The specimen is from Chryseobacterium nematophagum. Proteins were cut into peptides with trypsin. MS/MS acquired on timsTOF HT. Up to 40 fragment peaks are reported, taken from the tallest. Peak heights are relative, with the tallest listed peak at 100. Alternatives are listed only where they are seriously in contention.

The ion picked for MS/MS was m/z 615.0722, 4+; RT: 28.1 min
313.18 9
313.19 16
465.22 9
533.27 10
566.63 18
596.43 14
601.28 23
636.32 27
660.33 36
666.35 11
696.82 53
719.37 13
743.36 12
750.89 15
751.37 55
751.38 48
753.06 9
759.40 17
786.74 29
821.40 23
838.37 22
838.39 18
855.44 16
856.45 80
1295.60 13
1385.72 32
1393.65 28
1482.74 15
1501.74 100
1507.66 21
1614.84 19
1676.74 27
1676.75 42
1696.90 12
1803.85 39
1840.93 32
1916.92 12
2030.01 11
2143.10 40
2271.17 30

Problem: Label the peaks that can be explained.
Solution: y4 533.27; y6 +C[Carbamidomethyl]K 821.40; y10 1295.60; y11^2 +P 696.82; y12 +D 1507.66; y14^2 +PA 838.39; y15 +K 1803.85; y16 +I 1916.92; y17 +L 2030.01; y18 +L 2143.10; y19 +Q 2271.17; y20^3 +S 786.74

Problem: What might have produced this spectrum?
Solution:
#1 VSQLLIKPADPNC[Carbamidomethyl]TVC[Carbamidomethyl]KDDRK: very strong, 99%

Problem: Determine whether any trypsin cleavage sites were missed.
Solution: 2 left uncut: after K17 and R20.

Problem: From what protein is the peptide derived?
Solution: DUF2147 domain-containing protein (D1631_06540, A0A3M7L9J9), residues 53 to 73.

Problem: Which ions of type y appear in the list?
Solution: y4, y6, y10, y11, y12, y14, y15, y16, y17, y18, y19 and y20.

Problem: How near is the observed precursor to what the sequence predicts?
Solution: The error is +3.3 ppm, given a calculated m/z of 615.0702.